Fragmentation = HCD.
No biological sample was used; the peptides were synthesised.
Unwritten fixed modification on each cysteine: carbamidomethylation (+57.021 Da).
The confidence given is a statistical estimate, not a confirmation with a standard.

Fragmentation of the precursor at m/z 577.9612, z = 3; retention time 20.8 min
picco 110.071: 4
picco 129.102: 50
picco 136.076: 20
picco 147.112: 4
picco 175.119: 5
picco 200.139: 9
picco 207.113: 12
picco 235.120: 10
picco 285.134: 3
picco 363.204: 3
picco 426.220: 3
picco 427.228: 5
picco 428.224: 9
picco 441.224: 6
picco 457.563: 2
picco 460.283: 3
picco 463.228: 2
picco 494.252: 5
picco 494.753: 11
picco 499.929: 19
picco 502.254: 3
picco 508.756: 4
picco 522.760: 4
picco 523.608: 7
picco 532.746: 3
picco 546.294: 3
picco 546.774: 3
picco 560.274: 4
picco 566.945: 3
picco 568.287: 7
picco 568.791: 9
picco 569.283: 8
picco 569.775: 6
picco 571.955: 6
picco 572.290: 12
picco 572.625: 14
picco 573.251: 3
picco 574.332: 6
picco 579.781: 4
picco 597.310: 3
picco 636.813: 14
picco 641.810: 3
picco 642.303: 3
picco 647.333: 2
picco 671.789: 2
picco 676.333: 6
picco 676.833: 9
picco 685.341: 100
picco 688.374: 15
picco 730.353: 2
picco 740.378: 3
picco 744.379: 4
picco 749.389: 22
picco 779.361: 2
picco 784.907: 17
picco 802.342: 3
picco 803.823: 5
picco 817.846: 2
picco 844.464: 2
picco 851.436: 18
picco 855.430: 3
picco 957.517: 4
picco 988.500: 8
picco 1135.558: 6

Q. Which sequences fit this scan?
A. YAKPHFHYNNSVVR (very strong)

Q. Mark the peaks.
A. [(175.119, "y1"), (460.283, "y4"), (574.332, "y5"), (688.374, "y6"), (851.436, "y7"), (426.220, "y7(2+)"), (988.500, "y8"), (494.753, "y8(2+)"), (1135.558, "y9"), (568.287, "y9(2+)"), (636.813, "y10(2+)"), (685.341, "y11(2+)"), (749.389, "y12(2+)"), (499.929, "y12(3+)"), (784.907, "y13(2+)"), (523.608, "y13(3+)"), (363.204, "b3"), (597.310, "b5"), (744.379, "b6"), (441.224, "b7(2+)"), (522.760, "b8(2+)"), (579.781, "b9(2+)"), (676.333, "y11-H2O(2+)"), (676.833, "y11-NH3(2+)"), (740.378, "y12-H2O(2+)"), (671.789, "b11-NH3(2+)"), (207.113, "a2"), (571.955, "prec-H2O(3+)"), (572.290, "prec-NH3(3+)"), (200.139, "internal-AK"), (235.120, "internal-PH"), (285.134, "internal-HF"), (110.071, "imm H"), (136.076, "imm Y"), (568.791, "y9(2+) 13C"), (572.625, "prec-NH3(3+) 13C")]